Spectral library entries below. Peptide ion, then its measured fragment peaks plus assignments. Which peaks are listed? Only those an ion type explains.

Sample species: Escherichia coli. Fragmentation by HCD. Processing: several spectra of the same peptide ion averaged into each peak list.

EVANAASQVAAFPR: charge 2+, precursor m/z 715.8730
(101.0721;162) [Q immonium]
(120.0815;999) [F immonium]
(201.1243;425) [a2]
(229.1193;226) [b2]
(272.1714;236) [y2]
(300.1569;428) [b3]
(414.1994;162) [b4]
(467.2259;177) [b5-18]
(561.3159;208) [y5]
(788.4368;158) [y7]
(875.4778;459) [y8]
(923.4695;192) [b10-18]
(946.5112;509) [y9]
(1017.5461;218) [y10]
(1131.5955;192) [y11]
Estimated confidence: 0.99

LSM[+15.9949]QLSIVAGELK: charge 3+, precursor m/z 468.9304
(147.1134;265) [y1]
(173.1302;183) [a2]
(201.1238;424) [b2]
(228.1349;180) [internal-VAG]
(446.2598;230) [y4]
(517.3006;297) [y5]
(520.3123;221) [y10-18(2+)]
(616.3660;345) [y6]
(729.4520;202) [y7]
(816.4866;999) [y8]
(929.5773;599) [y9]
(1057.6176;270) [y10]
Estimated confidence: 0.99

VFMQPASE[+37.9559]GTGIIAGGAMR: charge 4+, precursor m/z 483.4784
(158.0934;68) [y1-17]
(175.1198;266) [y1]
(219.1504;93) [a2]
(247.1447;52) [b2]
(257.1258;36) [internal-AGGA]
(289.1342;117) [y2-17]
(306.1609;169) [y2]
(377.1993;139) [y3]
(434.2191;268) [y4]
(474.2127;64) [y5-17]
(491.2415;999) [y5]
(562.2785;749) [y6]
(675.3550;64) [y7]
(713.3253;35) [y15(2+)]
(1143.4496;189) [b11]
(1256.5258;46) [b12]
(1257.5479;37) [y13]
Estimated confidence: 0.99

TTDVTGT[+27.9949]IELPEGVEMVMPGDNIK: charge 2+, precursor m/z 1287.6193
(185.0926;36) [b2-18]
(270.1090;31) [internal-PGD]
(284.1248;39) [internal-PEG]
(300.1201;45) [b3-18]
(318.1303;97) [b3]
(374.2411;88) [y3]
(383.1918;41) [internal-PEGV]
(384.1523;76) [internal-PGDN]
(399.1894;30) [b4-18]
(417.1981;40) [b4]
(497.2351;111) [internal-PGDNI]
(500.2350;32) [b5-18]
(512.2361;37) [internal-PEGVE]
(518.2480;28) [b5]
(546.2901;39) [y5]
(557.2614;31) [b6-18]
(626.3230;83) [y6-17]
(643.3452;999) [y6]
(756.3701;45) [y7-18]
(757.3617;35) [y7-17]
(774.3848;368) [y7]
(873.4525;79) [y8]
(1004.4961;90) [y9]
(1133.5273;88) [y10]
(1289.6281;71) [y12]
(1290.6255;71) [y12 13C]
(1498.7012;34) [y14-17]
(1515.7271;539) [y14]
(1628.8010;92) [y15]
(1757.8390;96) [y16]
(1870.9227;34) [y17]
Estimated confidence: 0.99